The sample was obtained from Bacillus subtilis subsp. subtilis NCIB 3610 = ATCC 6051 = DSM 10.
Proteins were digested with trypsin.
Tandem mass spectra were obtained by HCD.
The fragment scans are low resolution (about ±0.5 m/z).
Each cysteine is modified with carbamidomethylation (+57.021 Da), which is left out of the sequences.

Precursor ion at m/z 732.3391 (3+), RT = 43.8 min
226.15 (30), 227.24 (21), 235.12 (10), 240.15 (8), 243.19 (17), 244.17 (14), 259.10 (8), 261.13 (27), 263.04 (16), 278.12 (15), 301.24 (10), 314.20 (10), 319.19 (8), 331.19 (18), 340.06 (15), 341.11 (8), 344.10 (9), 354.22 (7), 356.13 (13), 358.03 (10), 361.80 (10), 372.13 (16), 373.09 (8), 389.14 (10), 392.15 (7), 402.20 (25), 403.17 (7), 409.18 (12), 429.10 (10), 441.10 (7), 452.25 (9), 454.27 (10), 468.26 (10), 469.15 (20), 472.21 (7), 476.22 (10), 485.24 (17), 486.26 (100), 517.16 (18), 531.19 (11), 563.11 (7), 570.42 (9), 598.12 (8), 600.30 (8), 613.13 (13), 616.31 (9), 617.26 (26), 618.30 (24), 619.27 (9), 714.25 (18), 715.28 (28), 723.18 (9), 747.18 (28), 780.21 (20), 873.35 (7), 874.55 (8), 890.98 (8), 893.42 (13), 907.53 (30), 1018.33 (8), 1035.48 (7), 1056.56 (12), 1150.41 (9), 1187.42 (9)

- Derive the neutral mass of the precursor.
  First m/z − 1.00728, then × 3: 2193.995 Da.

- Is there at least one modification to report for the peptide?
  No modifications to list.

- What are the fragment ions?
  m/z 259.10: y5++
m/z 314.20: y3-NH3
m/z 331.19: y3
m/z 356.13: b3
m/z 402.20: y4
m/z 403.17: y4 13C
m/z 454.27: y8++
m/z 485.24: b4
m/z 517.16: y5
m/z 598.12: b5
m/z 600.30: y6-H2O
m/z 907.53: y8
m/z 1018.33: y9-NH3
m/z 1035.48: y9
m/z 1150.41: y10

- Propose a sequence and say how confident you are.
  1) ILEELSSCLDQCETDAGVR 99%

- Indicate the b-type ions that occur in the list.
  b3, b4 and b5.